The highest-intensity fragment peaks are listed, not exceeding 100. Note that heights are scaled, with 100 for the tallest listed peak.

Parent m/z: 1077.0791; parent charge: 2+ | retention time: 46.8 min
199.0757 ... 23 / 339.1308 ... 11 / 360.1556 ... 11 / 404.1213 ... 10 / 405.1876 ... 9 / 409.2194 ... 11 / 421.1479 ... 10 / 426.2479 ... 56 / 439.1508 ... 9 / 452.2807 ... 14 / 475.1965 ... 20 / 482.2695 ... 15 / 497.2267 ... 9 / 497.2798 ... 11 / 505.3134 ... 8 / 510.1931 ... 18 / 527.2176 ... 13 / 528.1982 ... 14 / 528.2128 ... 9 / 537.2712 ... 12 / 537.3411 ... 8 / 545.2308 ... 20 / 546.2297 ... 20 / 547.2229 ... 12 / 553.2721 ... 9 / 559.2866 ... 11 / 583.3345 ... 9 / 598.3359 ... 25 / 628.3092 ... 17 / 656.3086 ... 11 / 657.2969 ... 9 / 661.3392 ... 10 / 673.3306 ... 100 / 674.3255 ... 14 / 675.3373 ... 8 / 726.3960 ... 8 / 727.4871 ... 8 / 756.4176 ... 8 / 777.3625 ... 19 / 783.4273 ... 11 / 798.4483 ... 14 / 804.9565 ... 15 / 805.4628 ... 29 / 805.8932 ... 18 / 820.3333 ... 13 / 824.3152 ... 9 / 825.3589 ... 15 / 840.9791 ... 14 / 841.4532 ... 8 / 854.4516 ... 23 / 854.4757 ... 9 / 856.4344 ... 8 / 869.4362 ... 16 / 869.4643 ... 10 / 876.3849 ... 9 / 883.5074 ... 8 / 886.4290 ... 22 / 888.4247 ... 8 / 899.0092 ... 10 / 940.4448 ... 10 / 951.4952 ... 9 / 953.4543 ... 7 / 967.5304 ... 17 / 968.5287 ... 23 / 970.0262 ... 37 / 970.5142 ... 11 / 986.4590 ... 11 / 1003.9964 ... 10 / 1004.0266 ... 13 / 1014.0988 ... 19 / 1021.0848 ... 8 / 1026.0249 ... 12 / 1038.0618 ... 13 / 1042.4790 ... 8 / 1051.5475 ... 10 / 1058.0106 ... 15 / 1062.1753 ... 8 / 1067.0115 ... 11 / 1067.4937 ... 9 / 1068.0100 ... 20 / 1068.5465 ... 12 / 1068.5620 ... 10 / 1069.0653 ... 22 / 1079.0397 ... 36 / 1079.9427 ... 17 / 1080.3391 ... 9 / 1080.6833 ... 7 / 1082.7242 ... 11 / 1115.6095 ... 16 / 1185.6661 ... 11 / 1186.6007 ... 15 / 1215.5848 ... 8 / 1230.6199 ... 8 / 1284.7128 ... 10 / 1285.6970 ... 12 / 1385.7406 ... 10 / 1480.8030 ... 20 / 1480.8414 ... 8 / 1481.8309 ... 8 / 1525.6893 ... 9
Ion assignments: {"360.1556": "b4", "409.2194": "y4-NH3", "426.2479": "y4", "497.2798": "y5", "527.2176": "b6-H2O", "528.1982": "b6-NH3", "545.2308": "b6", "598.3359": "y6", "656.3086": "b7-NH3", "673.3306": "b7", "726.3960": "y7", "804.9565": "y16²⁺", "805.4628": "y16²⁺ M+1", "841.4532": "a9", "854.4516": "y9", "869.4362": "b9", "951.4952": "b10-NH3", "967.5304": "y10", "968.5287": "b10", "1068.5620": "precursor-NH3²⁺", "1069.0653": "precursor-NH3²⁺ M+1", "1186.6007": "b12", "1284.7128": "y13", "1480.8414": "y15"}
Peptide candidates:
1. NTGSNAKPVVAFIAGQTAPPGR - 99%
Formula: C94H153N29O29; Calculated mass: 2152.1389 Da; Bonds covered: 11 of 21; Residues the ladder does not order: N1-S4, N5-A6, P8-V9, A11-F12, A14-G15, P19-R22

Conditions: Biological source: Adineta vaga. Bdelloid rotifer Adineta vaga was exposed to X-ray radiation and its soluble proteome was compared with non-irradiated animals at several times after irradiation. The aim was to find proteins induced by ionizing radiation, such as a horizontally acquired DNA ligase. The sample: material: whole animal soluble protein extract. Proteins were proteolysed with trypsin. Run on timsTOF Pro.